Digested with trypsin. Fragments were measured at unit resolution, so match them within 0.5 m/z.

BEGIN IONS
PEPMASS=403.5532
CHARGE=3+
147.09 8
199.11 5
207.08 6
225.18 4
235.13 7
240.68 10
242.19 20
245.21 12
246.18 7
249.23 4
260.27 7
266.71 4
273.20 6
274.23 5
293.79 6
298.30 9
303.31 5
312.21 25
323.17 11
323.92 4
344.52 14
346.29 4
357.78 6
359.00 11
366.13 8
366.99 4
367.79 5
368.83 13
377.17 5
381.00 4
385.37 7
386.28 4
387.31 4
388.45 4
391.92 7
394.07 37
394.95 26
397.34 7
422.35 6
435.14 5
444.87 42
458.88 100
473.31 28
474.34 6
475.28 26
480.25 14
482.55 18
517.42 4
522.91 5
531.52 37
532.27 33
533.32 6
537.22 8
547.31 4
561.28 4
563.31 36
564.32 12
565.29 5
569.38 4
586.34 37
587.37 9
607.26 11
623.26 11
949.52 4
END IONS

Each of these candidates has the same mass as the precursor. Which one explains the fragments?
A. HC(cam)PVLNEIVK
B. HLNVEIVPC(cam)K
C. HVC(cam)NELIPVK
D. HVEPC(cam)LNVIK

Which one? D, HVEPC(cam)LNVIK. Matches (b and y ions) = 9 for A, 4 for B, 8 for C and 14 for D.

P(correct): 99%
Identified fragments: 147.09 [y1] | 260.27 [y2] | 359.00 [y3] | 473.31 [y4] | 586.34 [y5] | 293.79 [y5 2+] | 422.35 [y7 2+] | 366.13 [b3] | 623.26 [b5] | 312.21 [b5 2+] | 368.83 [b6 2+] | 949.52 [b8] | 475.28 [b8 2+] | 531.52 [b9 2+] | 242.19 [y2-H2O] | 474.34 [y4 13C] | 587.37 [y5 13C]